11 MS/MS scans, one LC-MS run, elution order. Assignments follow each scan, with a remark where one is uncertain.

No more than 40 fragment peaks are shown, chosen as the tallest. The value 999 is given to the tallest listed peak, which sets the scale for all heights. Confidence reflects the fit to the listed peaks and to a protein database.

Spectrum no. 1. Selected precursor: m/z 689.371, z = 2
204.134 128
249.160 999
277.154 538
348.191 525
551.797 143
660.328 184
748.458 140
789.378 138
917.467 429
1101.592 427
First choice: YIAIKEE(cam)QAQK
Chance of being right: 0.45
Competing matches: YIAIKEEQAQK(cam) 0.25; something unlisted 0.30
Fragment matches (first sequence): a2 at 249.160; b2 at 277.154; b3 at 348.191; y5 at 660.328; y6 at 789.378; y7 at 917.467; y9 at 1101.592

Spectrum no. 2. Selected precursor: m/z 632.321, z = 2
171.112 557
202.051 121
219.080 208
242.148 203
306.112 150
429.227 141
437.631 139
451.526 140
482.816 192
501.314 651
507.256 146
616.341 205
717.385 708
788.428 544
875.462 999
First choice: unidentified

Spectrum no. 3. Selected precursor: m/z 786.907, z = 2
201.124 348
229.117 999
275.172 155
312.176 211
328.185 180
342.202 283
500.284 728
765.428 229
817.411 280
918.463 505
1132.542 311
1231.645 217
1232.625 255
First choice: no confident match

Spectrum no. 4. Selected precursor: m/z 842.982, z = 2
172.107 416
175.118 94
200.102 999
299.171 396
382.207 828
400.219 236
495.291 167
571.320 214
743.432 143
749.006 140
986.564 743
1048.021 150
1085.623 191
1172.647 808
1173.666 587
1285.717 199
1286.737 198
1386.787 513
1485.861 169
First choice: (cam)-AAVTLSVSTVKPLGER
Chance of being right: 0.70
Competing matches: something unlisted 0.30
Fragment matches: a2 at 172.107; y1 at 175.118; b2 at 200.102; b3 at 299.171; b4-H2O at 382.207; b4 at 400.219; b5-H2O at 495.291; y5 at 571.320; y14^2 at 743.432; b10 at 986.564; y10 at 1085.623; y11 at 1172.647; y13 at 1386.787; y14 at 1485.861

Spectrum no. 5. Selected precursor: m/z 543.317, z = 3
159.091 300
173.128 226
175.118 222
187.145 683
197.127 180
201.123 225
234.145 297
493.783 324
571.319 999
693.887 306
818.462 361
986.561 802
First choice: no confident match

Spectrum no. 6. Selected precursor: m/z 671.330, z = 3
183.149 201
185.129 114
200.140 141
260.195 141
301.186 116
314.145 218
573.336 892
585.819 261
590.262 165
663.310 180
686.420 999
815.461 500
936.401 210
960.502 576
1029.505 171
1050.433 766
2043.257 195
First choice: EYRVDN(deam)TGNFELGQQIK
Chance of being right: 0.75
Competing matches: EYRVDNTGN(deam)FELGQQIK 0.10
Fragment matches (first sequence): y2 at 260.195; int(GQQ) at 314.145; y5 at 573.336; b10-H2O^2 at 590.262; b5 at 663.310; y6 at 686.420; y7 at 815.461; b8 at 936.401; b9 at 1050.433

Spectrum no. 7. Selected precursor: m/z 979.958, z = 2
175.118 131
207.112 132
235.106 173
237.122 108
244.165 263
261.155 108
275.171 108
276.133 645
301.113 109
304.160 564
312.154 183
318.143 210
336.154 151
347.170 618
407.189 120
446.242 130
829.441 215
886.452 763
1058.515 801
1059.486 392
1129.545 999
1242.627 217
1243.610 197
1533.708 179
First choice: YATYAM(ox)LAGDPSILD(cam)ER
Chance of being right: 0.55
Competing matches: YATYAM(ox)LAGD(cam)PSILDER 0.15; something unlisted 0.30
Fragment matches (first sequence): y1 at 175.118; a2 at 207.112; b2 at 235.106; y2 at 304.160; b3-H2O at 318.143; b3 at 336.154; int(ATYA) at 407.189; y7 at 886.452; y9 at 1058.515; y10 at 1129.545; y11 at 1242.627

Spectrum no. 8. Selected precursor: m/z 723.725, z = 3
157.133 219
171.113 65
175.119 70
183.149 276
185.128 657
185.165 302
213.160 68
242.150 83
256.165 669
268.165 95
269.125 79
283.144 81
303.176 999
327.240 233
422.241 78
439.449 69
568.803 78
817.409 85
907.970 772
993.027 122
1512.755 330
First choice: LAAVPGNIVLSLGEANLPDQR plus a sodium ion in place of a proton (+21.982 Da), site not determined
Chance of being right: 0.40
Competing matches: something unlisted 0.60
Fragment matches: a2 at 157.133; int(AV) at 171.113; y1 at 175.119; b2 at 185.128; int(IV-CO) at 185.165; int(IV) at 213.160; int(AAV) at 242.150; b3 at 256.165; int(AVP) at 268.165; y4^2 at 269.125; y2 at 303.176; y17^2 at 907.970; y19^2 at 993.027

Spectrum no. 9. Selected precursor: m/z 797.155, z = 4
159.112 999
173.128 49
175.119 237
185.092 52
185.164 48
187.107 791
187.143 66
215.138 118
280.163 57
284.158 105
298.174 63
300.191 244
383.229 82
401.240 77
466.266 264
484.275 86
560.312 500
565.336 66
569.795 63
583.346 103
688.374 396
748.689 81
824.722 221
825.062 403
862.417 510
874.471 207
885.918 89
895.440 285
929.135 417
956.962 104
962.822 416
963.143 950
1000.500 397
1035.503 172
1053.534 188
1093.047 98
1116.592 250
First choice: SVITTVISAADAAGRFPSTSDLESVQGSIQR and a sodium ion in place of a proton (+21.982 Da), position not fixed by the fragments
Chance of being right: 0.40
Competing matches: something unlisted 0.60
Fragment matches: a2 at 159.112; y1 at 175.119; int(PS) at 185.092; b2 at 187.107; int(IT-CO) at 187.143; int(IT) at 215.138; b3 at 300.191; b4-H2O at 383.229; b4 at 401.240; b5-H2O at 484.275; y5 at 560.312; b6-H2O at 583.346; y6 at 688.374; y24^3 at 824.722; y24^3 iso1 at 825.062; y25^3 at 862.417; y8 at 874.471; y26^3 at 895.440; y27^3 at 929.135; y28^3 at 962.822; y29^3 at 1000.500; b21^2 at 1035.503; y20^2 at 1053.534; y10 at 1116.592

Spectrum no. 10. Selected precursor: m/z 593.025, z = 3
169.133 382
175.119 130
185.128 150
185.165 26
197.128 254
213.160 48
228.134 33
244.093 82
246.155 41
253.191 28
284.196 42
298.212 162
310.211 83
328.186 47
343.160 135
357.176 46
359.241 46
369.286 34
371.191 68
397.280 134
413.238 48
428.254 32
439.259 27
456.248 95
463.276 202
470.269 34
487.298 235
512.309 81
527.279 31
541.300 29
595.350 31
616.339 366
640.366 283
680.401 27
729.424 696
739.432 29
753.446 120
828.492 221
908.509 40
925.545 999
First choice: unidentified

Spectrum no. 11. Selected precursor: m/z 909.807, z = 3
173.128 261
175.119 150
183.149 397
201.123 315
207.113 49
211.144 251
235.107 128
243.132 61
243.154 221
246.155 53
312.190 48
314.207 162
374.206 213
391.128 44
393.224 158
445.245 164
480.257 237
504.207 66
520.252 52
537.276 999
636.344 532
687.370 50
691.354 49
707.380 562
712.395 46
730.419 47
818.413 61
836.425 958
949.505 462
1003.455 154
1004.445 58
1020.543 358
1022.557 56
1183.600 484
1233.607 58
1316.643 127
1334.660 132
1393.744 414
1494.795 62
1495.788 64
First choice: SLIW(ox)TLNM(ox)ELTPIYAIEAVGSFAR
Chance of being right: 0.70
Competing matches: something unlisted 0.30
Fragment matches: a2 at 173.128; y1 at 175.119; int(PI-CO) at 183.149; b2 at 201.123; int(YA-CO) at 207.113; int(PI) at 211.144; int(YA) at 235.107; int(EL) at 243.132; y2 at 246.155; int(LTP) at 312.190; b3 at 314.207; int(PIY) at 374.206; int(NM(ox)E) at 391.128; y3 at 393.224; int(PIYA) at 445.245; y4 at 480.257; y5-NH3 at 520.252; y5 at 537.276; y6 at 636.344; int(PIYAIE) at 687.370; y7 at 707.380; b6-H2O at 712.395; b6 at 730.419; y8-H2O at 818.413; y8 at 836.425; y9 at 949.505; y10 at 1020.543; y11 at 1183.600; b10 at 1233.607; b11-H2O at 1316.643; b11 at 1334.660; y13 at 1393.744; y14 at 1494.795; y14 iso1 at 1495.788

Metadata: Field populations of the nitrogen-fixing cyanobacterium Trichodesmium were sampled over a diel cycle in the subtropical Atlantic to follow day-night oscillations of the proteome. Colonies were collected in biological triplicate at several time points, and the study asks how photosynthesis and nitrogen fixation can occur together during the day. Sample details: organism: Trichodesmium; material: colonies of mixed morphology; setting: open ocean surface, subtropical Atlantic; extract: SDS protein extract, tryptic digest. Digestion: trypsin. Data acquired on Q Exactive HF.